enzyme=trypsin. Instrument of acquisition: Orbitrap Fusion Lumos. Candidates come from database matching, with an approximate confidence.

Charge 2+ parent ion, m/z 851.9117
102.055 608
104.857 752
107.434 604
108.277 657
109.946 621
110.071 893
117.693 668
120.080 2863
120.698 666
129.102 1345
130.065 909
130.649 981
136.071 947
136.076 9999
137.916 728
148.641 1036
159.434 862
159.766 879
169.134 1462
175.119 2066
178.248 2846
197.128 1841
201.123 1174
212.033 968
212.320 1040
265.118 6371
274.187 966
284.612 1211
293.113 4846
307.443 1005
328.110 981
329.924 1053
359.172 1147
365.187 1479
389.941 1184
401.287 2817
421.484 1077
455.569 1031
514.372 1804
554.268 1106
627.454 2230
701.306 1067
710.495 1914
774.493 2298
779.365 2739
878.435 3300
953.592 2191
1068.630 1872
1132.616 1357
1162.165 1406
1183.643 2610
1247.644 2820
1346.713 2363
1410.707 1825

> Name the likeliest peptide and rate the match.
YEYDDGWM(ox)LIILR [0.99]

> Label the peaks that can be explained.
102.055  E immonium
136.076  Y immonium
175.119  y1+
265.118  a2+
293.113  b2+
401.287  y3+
514.372  y4+
627.454  y5+
710.495  y6-CH4SO+
774.493  y6+
953.592  y8-CH4SO+
1132.616  y9+
1183.643  y10-CH4SO+
1247.644  y10+
1346.713  y11-CH4SO+
1410.707  y11+

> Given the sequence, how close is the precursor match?
The computed m/z is 851.9109; the error is therefore +0.9 ppm.

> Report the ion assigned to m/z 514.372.
m/z 514.372 = y4+; the last 4 residues (IILR), charge 1+.

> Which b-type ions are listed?
b2.

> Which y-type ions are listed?
y1, y3, y4, y5, y6, y9, y10 and y11.